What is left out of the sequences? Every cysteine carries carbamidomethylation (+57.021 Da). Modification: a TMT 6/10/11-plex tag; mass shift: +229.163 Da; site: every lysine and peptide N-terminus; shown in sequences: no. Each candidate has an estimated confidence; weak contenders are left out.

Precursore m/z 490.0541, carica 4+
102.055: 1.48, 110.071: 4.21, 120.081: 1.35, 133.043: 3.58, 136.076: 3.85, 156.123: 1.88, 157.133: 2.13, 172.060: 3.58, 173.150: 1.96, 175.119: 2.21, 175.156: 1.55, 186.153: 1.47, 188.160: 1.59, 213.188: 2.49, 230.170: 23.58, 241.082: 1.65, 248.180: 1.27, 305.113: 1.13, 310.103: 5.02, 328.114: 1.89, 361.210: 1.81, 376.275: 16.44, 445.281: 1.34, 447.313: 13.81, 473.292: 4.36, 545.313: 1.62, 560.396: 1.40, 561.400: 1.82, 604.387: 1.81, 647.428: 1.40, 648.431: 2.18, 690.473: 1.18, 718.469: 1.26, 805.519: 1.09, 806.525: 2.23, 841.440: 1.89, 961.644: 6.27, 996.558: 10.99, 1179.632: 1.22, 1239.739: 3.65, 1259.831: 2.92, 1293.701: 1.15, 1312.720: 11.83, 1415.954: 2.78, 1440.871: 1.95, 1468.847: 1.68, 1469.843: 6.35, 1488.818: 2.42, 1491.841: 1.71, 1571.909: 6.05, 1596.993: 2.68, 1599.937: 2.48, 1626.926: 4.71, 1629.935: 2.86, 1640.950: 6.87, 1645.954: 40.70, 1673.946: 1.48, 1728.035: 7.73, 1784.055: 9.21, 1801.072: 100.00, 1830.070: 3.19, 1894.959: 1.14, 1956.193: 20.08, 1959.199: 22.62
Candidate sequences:
1. MKYDKDIK: 90%
PTMs: only the fixed ones | Theoretical neutral mass: 1956.1889 Da | Explained intensity: 18% | Backbone bonds with an ion: 6 of 7 | Order not fixed by the main ion series: Y3-D4
Assigned peaks:
102.055: 1.48 = unassigned, 110.071: 4.21 = unassigned, 120.081: 1.35 = unassigned, 133.043: 3.58 = unassigned, 136.076: 3.85 = imm. Y, 156.123: 1.88 = unassigned, 157.133: 2.13 = unassigned, 172.060: 3.58 = unassigned, 173.150: 1.96 = unassigned, 175.119: 2.21 = unassigned, 175.156: 1.55 = unassigned, 186.153: 1.47 = unassigned, 188.160: 1.59 = unassigned, 213.188: 2.49 = unassigned, 230.170: 23.58 = intact tag, 241.082: 1.65 = unassigned, 248.180: 1.27 = unassigned, 305.113: 1.13 = unassigned, 310.103: 5.02 = unassigned, 328.114: 1.89 = unassigned, 361.210: 1.81 = b1, 376.275: 16.44 = y1, 445.281: 1.34 = unassigned, 447.313: 13.81 = unassigned, 473.292: 4.36 = unassigned, 545.313: 1.62 = unassigned, 560.396: 1.40 = unassigned, 561.400: 1.82 = unassigned, 604.387: 1.81 = y3, 647.428: 1.40 = unassigned, 648.431: 2.18 = unassigned, 690.473: 1.18 = a2, 718.469: 1.26 = b2, 805.519: 1.09 = unassigned, 806.525: 2.23 = unassigned, 841.440: 1.89 = unassigned, 961.644: 6.27 = y4, 996.558: 10.99 = b4, 1179.632: 1.22 = unassigned, 1239.739: 3.65 = y6, 1259.831: 2.92 = unassigned, 1293.701: 1.15 = unassigned, 1312.720: 11.83 = unassigned, 1415.954: 2.78 = unassigned, 1440.871: 1.95 = unassigned, 1468.847: 1.68 = b6, 1469.843: 6.35 = unassigned, 1488.818: 2.42 = unassigned, 1491.841: 1.71 = unassigned, 1571.909: 6.05 = unassigned, 1596.993: 2.68 = y7, 1599.937: 2.48 = unassigned, 1626.926: 4.71 = unassigned, 1629.935: 2.86 = unassigned, 1640.950: 6.87 = unassigned, 1645.954: 40.70 = unassigned, 1673.946: 1.48 = unassigned, 1728.035: 7.73 = unassigned, 1784.055: 9.21 = unassigned, 1801.072: 100.00 = unassigned, 1830.070: 3.19 = unassigned, 1894.959: 1.14 = unassigned, 1956.193: 20.08 = unassigned, 1959.199: 22.62 = unassigned

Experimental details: The material is from Homo sapiens. Peptides were produced with trypsin as the protease. The peptides were measured on Q Exactive HF-X. The peak lists were processed by MaxQuant, which moves fragments of known charge to their 1+ m/z.